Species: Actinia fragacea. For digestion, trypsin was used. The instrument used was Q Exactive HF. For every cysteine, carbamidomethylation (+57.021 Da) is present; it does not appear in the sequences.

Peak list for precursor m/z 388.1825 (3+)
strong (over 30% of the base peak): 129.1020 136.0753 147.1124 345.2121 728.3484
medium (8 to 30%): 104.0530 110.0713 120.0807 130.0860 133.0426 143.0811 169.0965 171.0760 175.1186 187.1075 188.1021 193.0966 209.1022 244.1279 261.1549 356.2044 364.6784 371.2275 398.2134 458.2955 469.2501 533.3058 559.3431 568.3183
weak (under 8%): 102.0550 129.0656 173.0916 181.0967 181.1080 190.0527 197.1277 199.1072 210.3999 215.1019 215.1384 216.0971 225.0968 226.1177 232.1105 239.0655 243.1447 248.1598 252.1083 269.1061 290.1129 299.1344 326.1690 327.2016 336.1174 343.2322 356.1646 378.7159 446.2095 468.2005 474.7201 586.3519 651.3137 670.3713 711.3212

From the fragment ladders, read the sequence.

Precursor m/z 388.1825, charge 3+, neutral mass 1161.526 Da.

Reading the y ions from the C-terminus, with water plus a proton (19.018) as the start:
y1 147.1124: +128.0946 = K
y2 261.1549: +114.0425 = N
y3 398.2134: +137.0585 = H
y4 469.2501: +71.0367 = A
y5 568.3183: +99.0682 = V
y6 728.3484: +160.0301 = C(+57.02)
What is left from the last y ion to MH+: 434.18 = a gap (residues unknown)

Combined: <gap 434.18>CVAHNK. These steps give only the mass of each gap.

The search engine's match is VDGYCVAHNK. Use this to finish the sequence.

VDGY accounts for the 434.18 gap (calc. 434.180).
Whole peptide: calculated 1161.524 Da, measured 1161.526.

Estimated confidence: very high, 99%
Peak assignments: 110.07 -> immonium H, 129.10 -> y1-H2O, 130.09 -> y1-NH3, 133.04 -> immonium C(cam), 136.08 -> immonium Y, 147.11 -> y1, 181.11 -> internal AH-CO, 187.11 -> a2, 209.10 -> internal AH, 215.10 -> b2, 243.14 -> y2-H2O, 244.13 -> a3, 252.11 -> internal HN, 261.15 -> y2, 336.12 -> internal DGY, 356.16 -> y6-NH3++, 364.68 -> y6++, 398.21 -> y3, 446.21 -> y7++, 468.20 -> internal CVAH, 469.25 -> y4, 474.72 -> y8++, 568.32 -> y5, 711.32 -> y6-NH3, 728.35 -> y6